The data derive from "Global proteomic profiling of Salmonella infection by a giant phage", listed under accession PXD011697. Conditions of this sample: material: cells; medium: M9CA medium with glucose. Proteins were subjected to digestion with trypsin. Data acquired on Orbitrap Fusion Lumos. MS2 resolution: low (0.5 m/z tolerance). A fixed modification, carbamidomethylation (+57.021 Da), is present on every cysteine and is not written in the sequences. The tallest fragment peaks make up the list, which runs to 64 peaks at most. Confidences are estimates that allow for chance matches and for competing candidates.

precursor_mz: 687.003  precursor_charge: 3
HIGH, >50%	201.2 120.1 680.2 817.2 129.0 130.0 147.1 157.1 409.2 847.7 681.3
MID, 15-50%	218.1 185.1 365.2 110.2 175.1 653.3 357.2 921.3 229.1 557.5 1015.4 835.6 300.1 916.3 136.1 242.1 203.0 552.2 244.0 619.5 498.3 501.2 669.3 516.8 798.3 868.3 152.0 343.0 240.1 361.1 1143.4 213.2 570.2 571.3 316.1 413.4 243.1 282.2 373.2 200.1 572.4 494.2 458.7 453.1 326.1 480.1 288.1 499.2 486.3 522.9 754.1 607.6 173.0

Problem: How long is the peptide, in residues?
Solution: Residue count: 18.

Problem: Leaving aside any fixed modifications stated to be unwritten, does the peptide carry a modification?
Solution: Modifications to report: none.

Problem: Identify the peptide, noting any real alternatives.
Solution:
1. TTGEHEVNFQVHSEVFAK	very high

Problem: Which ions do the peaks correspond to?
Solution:
ion	m/z
imm(H)	110.2
imm(F)	120.1
y1-H2O	129.0
y1	147.1
a2	175.1
y2-H2O	200.1
b2	203.0
y2	218.1
b3-H2O	242.1
a4	361.1
y3	365.2
y7++	409.2
y8++	458.7
y9++	522.9
y11++	653.3
y6	680.2
y6 iso1	681.3
b14++	798.3
b8	868.3
y8	916.3
b16++	921.3
b9	1015.4
b10	1143.4

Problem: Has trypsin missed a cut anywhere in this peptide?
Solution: Zero missed sites.

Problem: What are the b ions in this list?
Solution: b2, b8, b9, b10, b14 and b16.

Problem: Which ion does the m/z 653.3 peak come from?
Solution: The annotation at m/z 653.3 is y11++, which stands for the last 11 residues (NFQVHSEVFAK), charge 2+.

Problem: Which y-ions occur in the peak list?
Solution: y1, y2, y3, y6, y7, y8, y9 and y11.